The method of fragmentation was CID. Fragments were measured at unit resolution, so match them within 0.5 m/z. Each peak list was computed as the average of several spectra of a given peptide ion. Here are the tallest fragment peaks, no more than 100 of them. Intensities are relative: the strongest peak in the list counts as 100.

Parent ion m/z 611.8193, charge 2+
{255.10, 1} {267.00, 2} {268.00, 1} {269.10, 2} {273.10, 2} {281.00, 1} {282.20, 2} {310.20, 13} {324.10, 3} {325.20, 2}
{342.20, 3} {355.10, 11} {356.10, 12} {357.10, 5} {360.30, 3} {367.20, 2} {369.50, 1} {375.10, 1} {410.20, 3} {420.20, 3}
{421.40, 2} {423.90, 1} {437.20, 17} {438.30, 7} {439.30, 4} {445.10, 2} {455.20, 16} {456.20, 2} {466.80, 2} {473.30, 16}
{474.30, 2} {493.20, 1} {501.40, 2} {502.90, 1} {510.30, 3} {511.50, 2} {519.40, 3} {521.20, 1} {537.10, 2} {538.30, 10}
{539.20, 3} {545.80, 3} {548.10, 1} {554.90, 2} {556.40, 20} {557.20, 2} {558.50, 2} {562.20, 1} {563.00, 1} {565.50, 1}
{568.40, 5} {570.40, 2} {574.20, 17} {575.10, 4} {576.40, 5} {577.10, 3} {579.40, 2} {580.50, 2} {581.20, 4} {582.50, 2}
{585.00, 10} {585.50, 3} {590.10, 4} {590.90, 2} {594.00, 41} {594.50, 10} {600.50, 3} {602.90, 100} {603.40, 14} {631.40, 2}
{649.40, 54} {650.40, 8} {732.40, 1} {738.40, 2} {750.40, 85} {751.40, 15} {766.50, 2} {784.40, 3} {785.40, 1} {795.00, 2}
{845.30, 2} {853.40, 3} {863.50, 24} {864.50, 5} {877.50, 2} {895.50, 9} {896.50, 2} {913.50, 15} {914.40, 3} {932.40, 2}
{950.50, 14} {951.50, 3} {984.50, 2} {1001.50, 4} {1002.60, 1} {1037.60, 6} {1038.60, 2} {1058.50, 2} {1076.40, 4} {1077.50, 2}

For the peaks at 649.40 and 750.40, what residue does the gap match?
The residue matching the gap of 101.00 is threonine (T), residue mass 101.05.

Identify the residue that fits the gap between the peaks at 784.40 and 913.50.
The peaks are 129.10 apart, matching glutamate (E) with residue mass 129.04.

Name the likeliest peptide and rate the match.
- GGASSLTPLEYK: high, 99%

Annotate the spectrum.
b4+ = 273.10 | y2+ = 310.20 | b5-H2O+ = 342.20 | b5+ = 360.30 | b6-H2O+ = 455.20 | b6-H2O+ isotope = 456.20 | b6+ = 473.30 | b6+ isotope = 474.30 | b7-H2O+ = 556.40 | p-H2O++ = 602.90 | y5+ = 649.40 | y5+ isotope = 650.40 | y6+ = 750.40 | y6+ isotope = 751.40 | b9-H2O+ = 766.50 | b9+ = 784.40 | b9+ isotope = 785.40 | y7+ = 863.50 | y7+ isotope = 864.50 | b10-H2O+ = 895.50 | b10-H2O+ isotope = 896.50 | b10+ = 913.50 | b10+ isotope = 914.40 | y8+ = 950.50 | y8+ isotope = 951.50 | y9+ = 1037.60 | y9+ isotope = 1038.60 | b11-H2O+ = 1058.50

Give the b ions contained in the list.
b4, b5, b6, b9 and b10.

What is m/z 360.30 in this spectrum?
That peak, m/z 360.30, is b5+: the first 5 residues (GGASS), charge 1+.